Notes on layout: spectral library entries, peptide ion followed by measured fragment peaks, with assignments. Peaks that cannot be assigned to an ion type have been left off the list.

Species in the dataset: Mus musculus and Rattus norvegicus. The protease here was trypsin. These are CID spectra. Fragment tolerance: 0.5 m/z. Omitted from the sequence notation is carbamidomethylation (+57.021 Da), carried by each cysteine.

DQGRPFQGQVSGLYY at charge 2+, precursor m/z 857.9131
345.16	17	y2
457.14	9	b4
602.36	6	y5
629.36	10	b12(2+)
685.81	53	b13(2+)
701.42	14	y6 or b6
767.34	100	b14(2+)
829.40	18	y7 or b7
997.58	10	b9-NH3 or y9-NH3
1014.49	22	y9 or b9
1113.59	41	b10
1200.66	14	b11
1257.74	11	b12
1258.65	15	y11
1370.72	39	b13
Confidence: 0.99